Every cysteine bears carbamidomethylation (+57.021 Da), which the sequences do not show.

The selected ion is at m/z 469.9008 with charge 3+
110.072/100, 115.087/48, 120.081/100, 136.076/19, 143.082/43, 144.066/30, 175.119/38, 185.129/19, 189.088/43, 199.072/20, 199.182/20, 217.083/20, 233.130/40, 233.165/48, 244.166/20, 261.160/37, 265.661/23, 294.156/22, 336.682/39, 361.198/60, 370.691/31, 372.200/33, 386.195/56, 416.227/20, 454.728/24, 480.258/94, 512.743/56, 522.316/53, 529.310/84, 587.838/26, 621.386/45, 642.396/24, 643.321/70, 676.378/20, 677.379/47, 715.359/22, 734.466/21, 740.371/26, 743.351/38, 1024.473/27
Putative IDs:
1. AAAGLPQHWDWR | high
Mods: none; Theoretical neutral mass: 1406.6844 Da; Error: -2.7 ppm; Bond coverage: 4 of 11; Observed mass: 1406.681 Da
Marked peaks: {"110.072": "immonium H", "361.198": "y(2)", "512.743": "y(7)^2", "115.087": "a(2)", "143.082": "b(2)", "175.119": "y(1)", "1024.473": "y(7)"}

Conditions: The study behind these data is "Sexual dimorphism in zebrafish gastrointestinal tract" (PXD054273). The sample was prepared from Danio rerio. Conditions of this sample: material: gastrointestinal tract. Protease: trypsin. Acquisition: HCD on Q Exactive HF.